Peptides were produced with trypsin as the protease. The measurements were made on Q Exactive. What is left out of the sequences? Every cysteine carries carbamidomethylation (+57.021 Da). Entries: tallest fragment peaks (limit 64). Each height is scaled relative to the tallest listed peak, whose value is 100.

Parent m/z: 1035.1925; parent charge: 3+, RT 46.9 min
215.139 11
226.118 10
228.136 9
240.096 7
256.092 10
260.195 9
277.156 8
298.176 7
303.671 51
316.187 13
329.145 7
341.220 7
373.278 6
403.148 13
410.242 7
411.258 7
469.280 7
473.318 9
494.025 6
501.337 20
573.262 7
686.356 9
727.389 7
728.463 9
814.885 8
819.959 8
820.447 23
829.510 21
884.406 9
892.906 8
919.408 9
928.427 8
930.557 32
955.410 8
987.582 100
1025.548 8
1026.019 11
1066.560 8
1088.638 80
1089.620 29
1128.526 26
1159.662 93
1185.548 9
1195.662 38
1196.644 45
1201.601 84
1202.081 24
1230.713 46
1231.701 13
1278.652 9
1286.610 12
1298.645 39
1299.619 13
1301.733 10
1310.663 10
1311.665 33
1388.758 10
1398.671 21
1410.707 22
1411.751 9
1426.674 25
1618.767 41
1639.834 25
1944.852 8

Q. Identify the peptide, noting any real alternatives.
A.
#1 DSAEQQEAIRGLQSDSSAAATGTTNLGALLK - 0.99

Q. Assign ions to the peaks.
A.
- y2+, 260.195
- y3+, 373.278
- y5+, 501.337
- y7+, 728.463
- y8+, 829.510
- y9+, 930.557
- y10+, 987.582
- y11+, 1088.638
- y12+, 1159.662
- y13+, 1230.713
- y14+, 1301.733
- y15+, 1388.758
- y22++, 1066.560
- b4+, 403.148
- b10+, 1128.526
- b11+, 1185.548
- b12+, 1298.645
- b13+, 1426.674
- b15++, 814.885
- b19+, 1944.852
- y26-NH3++, 1278.652
- b3-H2O+, 256.092
- b9-NH3+, 955.410
- b17-H2O++, 892.906
- b18-H2O++, 928.427
- int AEQ, 329.145

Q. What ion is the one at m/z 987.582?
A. What appears at m/z 987.582 is y10+, namely the last 10 residues (GTTNLGALLK), charge 1+.

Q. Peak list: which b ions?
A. b4, b10, b11, b12, b13, b15 and b19.